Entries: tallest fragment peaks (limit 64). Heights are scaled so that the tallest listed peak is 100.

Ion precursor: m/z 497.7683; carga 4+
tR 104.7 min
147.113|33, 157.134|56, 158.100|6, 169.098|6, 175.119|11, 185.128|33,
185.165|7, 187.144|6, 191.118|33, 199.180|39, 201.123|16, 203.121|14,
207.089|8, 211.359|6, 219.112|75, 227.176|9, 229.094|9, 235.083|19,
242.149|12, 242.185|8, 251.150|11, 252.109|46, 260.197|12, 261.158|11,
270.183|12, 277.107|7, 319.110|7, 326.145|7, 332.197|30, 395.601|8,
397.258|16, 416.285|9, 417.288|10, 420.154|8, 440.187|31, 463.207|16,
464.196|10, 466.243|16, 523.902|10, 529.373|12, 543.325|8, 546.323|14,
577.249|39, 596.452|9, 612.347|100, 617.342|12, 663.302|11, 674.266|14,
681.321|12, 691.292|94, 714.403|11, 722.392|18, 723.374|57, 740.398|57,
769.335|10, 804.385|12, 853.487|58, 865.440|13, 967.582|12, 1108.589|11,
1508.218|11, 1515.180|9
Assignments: y1 147.113, y2 260.197, y3 397.258, y6 612.347, y7 740.398, y8 853.487, b2 252.109, b4 463.207, b5 577.249, b6 691.292, b7 804.385, y2-H2O 242.185, y7-H2O 722.392, y7-NH3 723.374, b2-NH3 235.083, b6-NH3 674.266, int(AI-CO) 157.134, int(AI) 185.128, int(FA-CO) 191.118, int(II-CO) 199.180, int(FA) 219.112, int(II) 227.176, int(NN) 229.094, int(IQ) 242.149, int(HL) 251.150, int(LF) 261.158, int(PNN) 326.145, int(LFA) 332.197, int(PNNN) 440.187
Call: NHPNNNLFAIIQGGTHLK
Conf.: very high
Molecular formula: C88H138N28O25
Precursor error: +2.7 ppm
Matched intensity: 74%
Backbone bonds with an ion: 11 of 17
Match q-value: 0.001
Protein match: Queuine tRNA-ribosyltransferase (tgt, A0A2A6UVD9)
Taxon: Helicobacter pylori
Precursor neutral mass: 1987.044 Da
Specificity: one end was not made by the enzyme
Order not shown by the fragments: N1-H2, P3-N4, F8-I10, G13-T15

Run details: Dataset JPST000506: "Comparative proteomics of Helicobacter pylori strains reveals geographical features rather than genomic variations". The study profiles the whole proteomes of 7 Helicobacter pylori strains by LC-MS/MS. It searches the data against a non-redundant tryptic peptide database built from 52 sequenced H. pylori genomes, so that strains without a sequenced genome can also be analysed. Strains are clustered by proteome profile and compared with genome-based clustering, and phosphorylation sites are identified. Conditions of this sample: organism: Helicobacter pylori. The peptides come from proteins digested with trypsin.